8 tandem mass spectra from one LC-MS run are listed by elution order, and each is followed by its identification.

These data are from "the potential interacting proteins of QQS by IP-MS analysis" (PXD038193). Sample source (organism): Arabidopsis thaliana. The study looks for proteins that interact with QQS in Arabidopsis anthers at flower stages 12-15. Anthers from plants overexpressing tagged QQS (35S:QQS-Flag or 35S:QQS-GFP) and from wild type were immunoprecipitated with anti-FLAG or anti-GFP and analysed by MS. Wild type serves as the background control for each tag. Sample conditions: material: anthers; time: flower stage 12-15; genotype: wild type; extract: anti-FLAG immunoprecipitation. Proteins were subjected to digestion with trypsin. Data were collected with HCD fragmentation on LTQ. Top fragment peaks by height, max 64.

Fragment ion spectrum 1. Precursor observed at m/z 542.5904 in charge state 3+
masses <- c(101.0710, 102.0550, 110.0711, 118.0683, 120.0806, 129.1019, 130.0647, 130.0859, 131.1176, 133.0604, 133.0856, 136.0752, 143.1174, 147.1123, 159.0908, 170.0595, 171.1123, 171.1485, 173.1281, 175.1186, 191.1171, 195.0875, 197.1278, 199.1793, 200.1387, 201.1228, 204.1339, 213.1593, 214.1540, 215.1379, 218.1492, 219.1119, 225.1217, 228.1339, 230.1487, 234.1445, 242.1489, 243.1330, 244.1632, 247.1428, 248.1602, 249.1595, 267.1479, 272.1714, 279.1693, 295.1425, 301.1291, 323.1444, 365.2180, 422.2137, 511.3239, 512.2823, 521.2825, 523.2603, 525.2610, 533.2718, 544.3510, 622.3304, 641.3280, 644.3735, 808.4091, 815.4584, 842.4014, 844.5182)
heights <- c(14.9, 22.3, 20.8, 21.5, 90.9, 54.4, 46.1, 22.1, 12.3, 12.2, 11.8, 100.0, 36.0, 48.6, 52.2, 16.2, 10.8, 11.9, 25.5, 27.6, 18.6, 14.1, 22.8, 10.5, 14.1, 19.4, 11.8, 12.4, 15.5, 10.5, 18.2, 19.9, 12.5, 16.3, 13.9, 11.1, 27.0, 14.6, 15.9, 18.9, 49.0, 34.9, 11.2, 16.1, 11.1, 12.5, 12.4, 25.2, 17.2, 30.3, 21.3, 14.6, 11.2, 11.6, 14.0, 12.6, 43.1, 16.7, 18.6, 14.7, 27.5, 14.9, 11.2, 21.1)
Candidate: GHQVVEDGYEFFAK
ID confidence: 99%
Precursor error: -1.7 ppm | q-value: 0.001 | Precursor neutral mass: 1624.749 Da
Ion assignments: y1 (147.1123); y2 (218.1492); y3 (365.2180); y4 (512.2823); y5 (641.3280); b2 (195.0875); b3 (323.1444); b4 (422.2137); b5 (521.2825); y1-H2O (129.1019); y1-NH3 (130.0859); y2-H2O (200.1387); y2-NH3 (201.1228); Imm-Q (101.0710); Imm-E (102.0550); Imm-H (110.0711); Imm-F (120.0806); Imm-Y (136.0752)

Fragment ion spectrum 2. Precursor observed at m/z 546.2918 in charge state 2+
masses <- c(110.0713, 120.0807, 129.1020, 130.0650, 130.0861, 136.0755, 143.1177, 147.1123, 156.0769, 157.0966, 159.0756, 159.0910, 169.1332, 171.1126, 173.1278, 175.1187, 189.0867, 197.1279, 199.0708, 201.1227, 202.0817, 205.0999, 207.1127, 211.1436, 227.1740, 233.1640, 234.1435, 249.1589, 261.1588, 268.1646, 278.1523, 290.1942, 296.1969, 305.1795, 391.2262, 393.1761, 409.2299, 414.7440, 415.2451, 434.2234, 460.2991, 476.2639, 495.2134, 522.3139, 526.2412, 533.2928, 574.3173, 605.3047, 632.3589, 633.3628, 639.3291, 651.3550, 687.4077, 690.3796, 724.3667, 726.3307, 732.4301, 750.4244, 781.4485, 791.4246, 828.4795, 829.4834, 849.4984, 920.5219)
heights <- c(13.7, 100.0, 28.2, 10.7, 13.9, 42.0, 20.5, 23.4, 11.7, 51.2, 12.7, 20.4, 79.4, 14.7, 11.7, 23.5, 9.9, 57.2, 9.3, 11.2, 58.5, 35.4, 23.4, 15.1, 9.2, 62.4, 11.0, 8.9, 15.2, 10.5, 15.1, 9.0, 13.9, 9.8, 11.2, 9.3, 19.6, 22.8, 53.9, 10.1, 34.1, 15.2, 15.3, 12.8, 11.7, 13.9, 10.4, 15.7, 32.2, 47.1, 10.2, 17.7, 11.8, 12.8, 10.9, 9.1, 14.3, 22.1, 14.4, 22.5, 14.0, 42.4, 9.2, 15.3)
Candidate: SNVTALIDMK
ID confidence: 90%
Precursor error: -0.2 ppm | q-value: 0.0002 | Precursor neutral mass: 1090.569 Da
Ion assignments: y1 (147.1123); y2 (278.1523); y3 (393.1761); y6 (690.3796); y7 (791.4246); b2 (202.0817); y1-H2O (129.1020); y1-NH3 (130.0861)

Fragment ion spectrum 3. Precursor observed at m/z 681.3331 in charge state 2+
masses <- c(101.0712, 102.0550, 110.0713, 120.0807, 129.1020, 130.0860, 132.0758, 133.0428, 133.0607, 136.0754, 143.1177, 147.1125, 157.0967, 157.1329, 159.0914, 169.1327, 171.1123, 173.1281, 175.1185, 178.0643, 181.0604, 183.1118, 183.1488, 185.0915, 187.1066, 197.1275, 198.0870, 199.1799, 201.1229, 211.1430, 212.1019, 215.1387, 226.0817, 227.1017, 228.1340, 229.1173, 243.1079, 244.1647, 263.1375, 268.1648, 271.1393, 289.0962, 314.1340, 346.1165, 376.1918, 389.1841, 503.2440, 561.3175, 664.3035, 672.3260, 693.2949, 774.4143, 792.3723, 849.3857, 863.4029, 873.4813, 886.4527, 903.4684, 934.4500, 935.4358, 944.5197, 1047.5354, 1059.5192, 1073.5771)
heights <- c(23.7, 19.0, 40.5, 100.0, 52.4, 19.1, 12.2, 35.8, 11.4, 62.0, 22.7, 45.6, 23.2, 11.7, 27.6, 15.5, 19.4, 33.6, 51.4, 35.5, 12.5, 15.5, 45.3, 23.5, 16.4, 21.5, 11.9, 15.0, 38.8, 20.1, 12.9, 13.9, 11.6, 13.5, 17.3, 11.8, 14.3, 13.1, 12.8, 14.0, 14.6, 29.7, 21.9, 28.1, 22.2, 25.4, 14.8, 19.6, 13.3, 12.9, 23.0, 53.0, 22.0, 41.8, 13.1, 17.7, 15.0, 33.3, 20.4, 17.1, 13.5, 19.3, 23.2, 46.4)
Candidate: C(cam)QGLENVC(cam)LLR
ID confidence: 90%
Precursor error: -5.5 ppm | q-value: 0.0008 | Precursor neutral mass: 1360.652 Da
Ion assignments: y1 (175.1185); y4 (561.3175); y7 (903.4684); y9 (1073.5771); b2 (289.0962); b3 (346.1165); y7-NH3 (886.4527); a1 (133.0428); precursor-H2O^2 (672.3260); Imm-Q (101.0712); Imm-E (102.0550)
Probably co-isolated: ALHGGNFQGTPIGVAMDNSR, charge 3, m/z 681.33; its peaks: y3 (376.1918); y6 (693.2949); y8 (849.3857); y10 (1059.5192)

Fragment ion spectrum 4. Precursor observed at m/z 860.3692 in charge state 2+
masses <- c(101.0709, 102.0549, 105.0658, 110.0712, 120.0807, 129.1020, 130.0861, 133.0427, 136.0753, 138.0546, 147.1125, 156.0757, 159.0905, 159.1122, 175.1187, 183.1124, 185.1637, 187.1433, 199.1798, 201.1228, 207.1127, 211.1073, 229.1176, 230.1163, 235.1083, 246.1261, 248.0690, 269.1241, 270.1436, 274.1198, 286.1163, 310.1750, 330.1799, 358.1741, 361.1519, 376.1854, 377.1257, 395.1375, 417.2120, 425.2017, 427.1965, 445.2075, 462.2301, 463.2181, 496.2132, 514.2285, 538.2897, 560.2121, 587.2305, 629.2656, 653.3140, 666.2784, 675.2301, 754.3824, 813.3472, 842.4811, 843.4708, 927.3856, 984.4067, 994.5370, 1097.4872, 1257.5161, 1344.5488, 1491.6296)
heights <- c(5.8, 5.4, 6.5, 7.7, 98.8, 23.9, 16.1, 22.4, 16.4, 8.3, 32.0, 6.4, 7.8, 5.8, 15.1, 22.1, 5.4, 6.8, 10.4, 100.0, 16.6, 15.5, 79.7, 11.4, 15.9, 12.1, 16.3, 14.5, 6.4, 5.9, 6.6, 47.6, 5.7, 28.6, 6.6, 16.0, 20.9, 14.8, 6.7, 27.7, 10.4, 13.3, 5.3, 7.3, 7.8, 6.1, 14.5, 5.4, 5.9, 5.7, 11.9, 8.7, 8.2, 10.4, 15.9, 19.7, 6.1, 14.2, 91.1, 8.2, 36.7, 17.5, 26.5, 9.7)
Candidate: EVFSC(cam)LGNC(cam)DLDYK
ID confidence: 99%
Precursor error: -2.4 ppm | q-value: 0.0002 | Precursor neutral mass: 1718.724 Da
Ion assignments: y1 (147.1125); y2 (310.1750); y3 (425.2017); y4 (538.2897); y5 (653.3140); y6 (813.3472); y7 (927.3856); y8 (984.4067); y9 (1097.4872); y10 (1257.5161); y10^2 (629.2656); y11 (1344.5488); y12 (1491.6296); b2 (229.1176); b3 (376.1854); b4 (463.2181); y1-H2O (129.1020); y1-NH3 (130.0861); b2-H2O (211.1073); b3-H2O (358.1741); b4-H2O (445.2075); a1 (102.0549); a2 (201.1228); internal FS-CO (207.1127); internal FS (235.1083); internal C(cam)L-CO (246.1261); internal SC(cam) (248.0690); internal C(cam)L (274.1198); internal SC(cam)L (361.1519); internal FSC(cam)-H2O (377.1257); internal FSC(cam) (395.1375); Imm-F (120.0807); Imm-C(cam) (133.0427); Imm-Y (136.0753)

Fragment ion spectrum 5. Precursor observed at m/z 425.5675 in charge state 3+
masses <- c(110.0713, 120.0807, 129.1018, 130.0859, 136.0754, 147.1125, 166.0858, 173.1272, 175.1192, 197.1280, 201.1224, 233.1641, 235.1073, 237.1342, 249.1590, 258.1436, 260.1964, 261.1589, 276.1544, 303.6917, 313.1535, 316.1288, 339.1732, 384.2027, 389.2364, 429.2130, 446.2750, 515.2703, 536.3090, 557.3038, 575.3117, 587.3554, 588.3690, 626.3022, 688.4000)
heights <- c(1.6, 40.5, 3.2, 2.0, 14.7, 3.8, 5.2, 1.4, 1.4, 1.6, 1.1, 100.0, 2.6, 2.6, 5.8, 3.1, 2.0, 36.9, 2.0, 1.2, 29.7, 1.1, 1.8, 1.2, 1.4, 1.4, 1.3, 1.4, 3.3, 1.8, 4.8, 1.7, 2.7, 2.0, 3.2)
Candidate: VHFNQLFLEK
ID confidence: 99%
Precursor error: -1.0 ppm | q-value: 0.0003 | Precursor neutral mass: 1273.681 Da
Ion assignments: y1 (147.1125); y2 (276.1544); y3 (389.2364); y4 (536.3090); b2 (237.1342); b3 (384.2027); b5 (626.3022); y1-H2O (129.1018); y1-NH3 (130.0859); y2-H2O (258.1436); Imm-H (110.0713); Imm-F (120.0807)

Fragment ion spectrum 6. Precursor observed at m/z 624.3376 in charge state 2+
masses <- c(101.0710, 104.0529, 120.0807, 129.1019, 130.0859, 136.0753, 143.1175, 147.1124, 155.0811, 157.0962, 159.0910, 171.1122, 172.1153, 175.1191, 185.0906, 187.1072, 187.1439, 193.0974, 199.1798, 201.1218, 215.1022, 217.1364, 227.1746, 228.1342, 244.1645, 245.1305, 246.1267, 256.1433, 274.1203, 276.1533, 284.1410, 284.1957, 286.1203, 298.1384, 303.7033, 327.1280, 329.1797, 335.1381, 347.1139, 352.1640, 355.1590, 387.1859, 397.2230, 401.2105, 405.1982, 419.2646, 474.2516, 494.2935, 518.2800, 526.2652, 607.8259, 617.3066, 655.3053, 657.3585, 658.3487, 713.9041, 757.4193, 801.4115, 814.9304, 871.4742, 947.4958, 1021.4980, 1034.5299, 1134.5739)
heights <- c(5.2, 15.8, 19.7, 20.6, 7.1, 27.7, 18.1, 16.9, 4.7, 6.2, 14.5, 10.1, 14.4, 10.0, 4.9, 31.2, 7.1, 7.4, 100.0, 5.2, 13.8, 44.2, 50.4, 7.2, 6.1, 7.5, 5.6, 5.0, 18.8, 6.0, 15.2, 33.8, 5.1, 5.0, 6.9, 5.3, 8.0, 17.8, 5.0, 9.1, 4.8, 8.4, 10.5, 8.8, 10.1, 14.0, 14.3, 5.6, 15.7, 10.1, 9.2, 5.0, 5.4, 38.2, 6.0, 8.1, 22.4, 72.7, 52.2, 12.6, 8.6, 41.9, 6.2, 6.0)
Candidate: LLGYPWIEEK
ID confidence: 99%
Precursor error: +0.7 ppm | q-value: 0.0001 | Precursor neutral mass: 1246.661 Da
Ion assignments: y1 (147.1124); y2 (276.1533); y3 (405.1982); y4 (518.2800); y6 (801.4115); y6^2 (401.2105); y8 (1021.4980); y9 (1134.5739); b2 (227.1746); b3 (284.1957); y1-H2O (129.1019); y1-NH3 (130.0859); y3-H2O (387.1859); a2 (199.1798); internal LG-CO (143.1175); internal LG (171.1122); internal PW-CO (256.1433); internal PW (284.1410); internal PWI (397.2230); internal PWIE (526.2652); internal PWIEE (655.3053); Imm-Y (136.0753); Imm-W (159.0910)

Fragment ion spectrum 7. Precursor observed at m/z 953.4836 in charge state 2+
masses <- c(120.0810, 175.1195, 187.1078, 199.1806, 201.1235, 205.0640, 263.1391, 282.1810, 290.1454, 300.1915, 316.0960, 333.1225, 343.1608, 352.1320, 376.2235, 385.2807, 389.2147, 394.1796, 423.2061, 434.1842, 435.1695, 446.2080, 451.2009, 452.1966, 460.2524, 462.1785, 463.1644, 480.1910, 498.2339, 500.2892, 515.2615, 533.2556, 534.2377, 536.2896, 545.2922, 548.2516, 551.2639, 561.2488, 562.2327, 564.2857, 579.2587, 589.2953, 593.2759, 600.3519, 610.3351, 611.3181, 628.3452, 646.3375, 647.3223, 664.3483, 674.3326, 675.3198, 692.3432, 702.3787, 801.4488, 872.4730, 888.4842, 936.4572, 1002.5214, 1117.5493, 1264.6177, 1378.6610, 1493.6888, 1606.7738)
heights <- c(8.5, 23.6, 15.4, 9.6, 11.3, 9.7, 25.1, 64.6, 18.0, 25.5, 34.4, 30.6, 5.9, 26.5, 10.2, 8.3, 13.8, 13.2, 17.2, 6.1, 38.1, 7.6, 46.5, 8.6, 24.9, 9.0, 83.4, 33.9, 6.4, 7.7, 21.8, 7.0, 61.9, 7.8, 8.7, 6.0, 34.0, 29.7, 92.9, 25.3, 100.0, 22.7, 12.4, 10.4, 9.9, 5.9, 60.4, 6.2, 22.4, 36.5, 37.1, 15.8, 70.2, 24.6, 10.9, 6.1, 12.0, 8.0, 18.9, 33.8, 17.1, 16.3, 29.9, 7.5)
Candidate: VSIIDNFDNSVIEAVDR
ID confidence: 99%
Precursor error: +2.5 ppm | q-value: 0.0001 | Precursor neutral mass: 1904.953 Da
Ion assignments: y1 (175.1195); y2 (290.1454); y3 (389.2147); y4 (460.2524); y5 (589.2953); y6 (702.3787); y7 (801.4488); y8 (888.4842); y9 (1002.5214); y10 (1117.5493); y11 (1264.6177); y12 (1378.6610); y13 (1493.6888); y14 (1606.7738); b2 (187.1078); b3 (300.1915); b3-H2O (282.1810); internal IDN (343.1608); Imm-F (120.0810)

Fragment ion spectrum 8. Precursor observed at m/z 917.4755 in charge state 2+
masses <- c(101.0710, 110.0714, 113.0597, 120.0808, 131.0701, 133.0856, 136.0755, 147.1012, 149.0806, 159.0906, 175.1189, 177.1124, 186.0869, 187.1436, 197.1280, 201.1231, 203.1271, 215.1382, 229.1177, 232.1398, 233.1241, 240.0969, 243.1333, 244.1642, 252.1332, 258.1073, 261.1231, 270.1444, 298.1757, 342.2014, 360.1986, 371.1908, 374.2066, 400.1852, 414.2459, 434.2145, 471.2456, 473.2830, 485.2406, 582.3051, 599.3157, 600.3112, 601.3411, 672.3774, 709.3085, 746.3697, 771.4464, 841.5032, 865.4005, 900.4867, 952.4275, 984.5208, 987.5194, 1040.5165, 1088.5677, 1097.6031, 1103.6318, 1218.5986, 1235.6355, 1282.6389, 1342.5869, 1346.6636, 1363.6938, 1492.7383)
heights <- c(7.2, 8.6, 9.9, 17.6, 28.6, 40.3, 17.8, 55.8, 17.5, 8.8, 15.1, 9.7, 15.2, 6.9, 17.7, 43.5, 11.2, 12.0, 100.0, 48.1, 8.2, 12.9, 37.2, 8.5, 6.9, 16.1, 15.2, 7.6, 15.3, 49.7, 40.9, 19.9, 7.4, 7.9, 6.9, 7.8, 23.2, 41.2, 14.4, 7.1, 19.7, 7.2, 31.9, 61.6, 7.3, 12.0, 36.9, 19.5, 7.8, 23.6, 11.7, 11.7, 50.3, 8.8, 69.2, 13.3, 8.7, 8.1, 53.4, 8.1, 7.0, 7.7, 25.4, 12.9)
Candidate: DLLEQFTSEVAQLQGR
ID confidence: 99%
Precursor error: +5.2 ppm | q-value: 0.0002 | Precursor neutral mass: 1832.936 Da
Ion assignments: y1 (175.1189); y2 (232.1398); y3 (360.1986); y4 (473.2830); y5 (601.3411); y6 (672.3774); y7 (771.4464); y8 (900.4867); y9 (987.5194); y10 (1088.5677); y11 (1235.6355); y12 (1363.6938); y13 (1492.7383); b2 (229.1177); b3 (342.2014); b4 (471.2456); b6 (746.3697); y11-NH3 (1218.5986); y12-NH3 (1346.6636); a2 (201.1231); internal QG (186.0869); internal LE-CO (215.1382); internal EQ-H2O (240.0969); internal LE (243.1333); internal EQ (258.1073); internal LEQ (371.1908); Imm-Q (101.0710); Imm-F (120.0808)
Probably co-isolated: LANPTFGDLNHLISATMSGVTC(cam)C(cam)LR, charge 3, m/z 916.78; its peaks: y5 (709.3085); y7 (865.4005); y8 (952.4275); y12 (1342.5869)